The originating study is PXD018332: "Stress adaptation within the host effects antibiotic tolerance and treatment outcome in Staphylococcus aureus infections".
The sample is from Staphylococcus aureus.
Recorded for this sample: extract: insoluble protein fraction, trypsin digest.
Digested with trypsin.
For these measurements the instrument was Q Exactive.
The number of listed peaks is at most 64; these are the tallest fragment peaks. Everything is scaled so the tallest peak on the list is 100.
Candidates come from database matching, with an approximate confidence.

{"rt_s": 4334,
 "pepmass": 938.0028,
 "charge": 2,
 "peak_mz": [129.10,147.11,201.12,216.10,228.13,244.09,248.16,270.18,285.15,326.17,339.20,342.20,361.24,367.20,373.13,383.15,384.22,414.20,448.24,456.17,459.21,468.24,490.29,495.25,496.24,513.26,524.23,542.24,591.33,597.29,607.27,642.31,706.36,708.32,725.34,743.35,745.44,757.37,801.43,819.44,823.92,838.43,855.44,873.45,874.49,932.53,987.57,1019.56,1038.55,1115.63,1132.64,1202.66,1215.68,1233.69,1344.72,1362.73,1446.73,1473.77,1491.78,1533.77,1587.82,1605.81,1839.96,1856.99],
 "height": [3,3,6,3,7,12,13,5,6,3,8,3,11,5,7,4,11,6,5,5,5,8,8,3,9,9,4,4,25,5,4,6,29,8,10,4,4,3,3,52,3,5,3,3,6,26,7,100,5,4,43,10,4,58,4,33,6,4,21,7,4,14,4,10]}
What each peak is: 147.11 -> y1, 248.16 -> y2, 361.24 -> y3, 490.29 -> y4, 591.33 -> y5, 706.36 -> y6, 819.44 -> y7, 932.53 -> y8, 1019.56 -> y9, 1132.64 -> y10, 1233.69 -> y11, 1362.73 -> y12, 1491.78 -> y13, 1605.81 -> y14, 270.18 -> b3, 384.22 -> b4, 513.26 -> b5, 642.31 -> b6, 743.35 -> b7, 801.43 -> y7-H2O, 1215.68 -> y11-H2O, 1344.72 -> y12-H2O, 1473.77 -> y13-H2O, 1587.82 -> y14-H2O, 367.20 -> b4-NH3, 495.25 -> b5-H2O, 496.24 -> b5-NH3, 725.34 -> b7-H2O, 838.43 -> b8-H2O, 1038.55 -> b10-H2O, 129.10 -> a2, 201.12 -> int LS, 216.10 -> int NE-CO, 228.13 -> int LN, 244.09 -> int NE, 285.15 -> int GLN, 342.20 -> int ILD, 373.13 -> int NEE, 414.20 -> int GLNE, 459.21 -> int LDTE
Peptide matches:
* VGLNEETLSILDTEITK (99%)
Modified residues: none | Chemical formula: C81H139N19O31 | Precursor mass error: +1.4 ppm